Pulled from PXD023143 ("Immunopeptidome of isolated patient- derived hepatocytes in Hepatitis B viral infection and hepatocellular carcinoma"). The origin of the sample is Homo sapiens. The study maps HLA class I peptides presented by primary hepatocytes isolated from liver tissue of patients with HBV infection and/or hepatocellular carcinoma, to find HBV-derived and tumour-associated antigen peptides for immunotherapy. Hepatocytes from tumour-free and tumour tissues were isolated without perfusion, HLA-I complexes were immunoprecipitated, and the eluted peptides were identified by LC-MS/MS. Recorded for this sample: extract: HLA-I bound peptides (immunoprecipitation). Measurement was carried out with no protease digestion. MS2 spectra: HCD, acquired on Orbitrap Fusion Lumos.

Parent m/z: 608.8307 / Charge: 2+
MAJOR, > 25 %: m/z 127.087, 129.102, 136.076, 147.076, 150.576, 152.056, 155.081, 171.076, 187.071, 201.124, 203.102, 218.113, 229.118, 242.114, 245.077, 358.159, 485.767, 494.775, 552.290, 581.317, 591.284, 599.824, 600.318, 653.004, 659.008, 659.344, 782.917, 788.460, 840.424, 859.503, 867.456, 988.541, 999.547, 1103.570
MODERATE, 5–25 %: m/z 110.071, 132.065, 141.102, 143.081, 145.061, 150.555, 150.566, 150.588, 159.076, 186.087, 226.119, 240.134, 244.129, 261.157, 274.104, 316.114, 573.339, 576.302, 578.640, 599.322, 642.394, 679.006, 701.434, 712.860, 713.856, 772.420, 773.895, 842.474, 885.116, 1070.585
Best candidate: IDEASKKLNAQ
Confidence: firm
Also possible: nothing close
Elemental formula: C51H89N15O19 | Calculated mass: 1215.6459 Da | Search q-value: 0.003 | From protein: Apolipoprotein A-I (APOA1, P15497) | Protein positions: 255-265 | Species: Bos taurus | Stretches of unproven order: L8-N9
Peak identities: [(147.076, "y1"), (218.113, "y2"), (573.339, "y5"), (701.434, "y6"), (788.460, "y7"), (859.503, "y8"), (988.541, "y9"), (494.775, "y9²⁺"), (1103.570, "y10"), (552.290, "y10²⁺"), (229.118, "b2"), (358.159, "b3"), (772.420, "b7"), (999.547, "b9"), (1070.585, "b10"), (842.474, "y8-NH3"), (485.767, "y9-H2O²⁺"), (201.124, "a2"), (599.824, "p-H2O²⁺"), (600.318, "p-NH3²⁺"), (316.114, "int. DEA")]